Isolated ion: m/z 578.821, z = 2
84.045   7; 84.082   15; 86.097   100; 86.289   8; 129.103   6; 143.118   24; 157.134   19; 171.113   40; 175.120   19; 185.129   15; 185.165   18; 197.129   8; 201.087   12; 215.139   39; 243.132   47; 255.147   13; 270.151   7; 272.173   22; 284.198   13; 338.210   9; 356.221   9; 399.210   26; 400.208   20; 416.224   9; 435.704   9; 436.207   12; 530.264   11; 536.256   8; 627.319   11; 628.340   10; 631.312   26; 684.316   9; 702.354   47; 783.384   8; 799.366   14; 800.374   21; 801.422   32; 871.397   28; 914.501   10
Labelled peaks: 175.120 [y(1) +R], 272.173 [y(2) +P], 416.224 [y(4) +GS], 530.264 [y(5) +N], 631.312 [y(6) +T], 702.354 [y(7) +A], 801.422 [y(8) +V], 914.501 [y(9) +I], 243.132 [b(2) +EI], 356.221 [b(3) +I], 255.147 [y(2)-NH3], 338.210 [b(3)-H2O], 215.139 [a(2)], 143.118 [internal-VA-CO], 171.113 [internal-VA], 284.198 [internal-IVA], 84.045 [imm. E-H2O], 86.097 [imm. L/I]
Candidate: EIIVATNGSPR
How sure: confident, 99%
Theoretical neutral mass: 1155.6248 Da; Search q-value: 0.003; Species: Streptococcus pneumoniae; Precursor neutral mass: 1155.627 Da; Residues the ladder does not order: E1-I2, G8-S9

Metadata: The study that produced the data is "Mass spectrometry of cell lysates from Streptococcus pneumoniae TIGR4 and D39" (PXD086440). The study's record names Streptococcus pneumoniae TIGR4 and Streptococcus pneumoniae D39. Proteins were cut into peptides with trypsin. Instrument and fragmentation method: Q Exactive HF, HCD.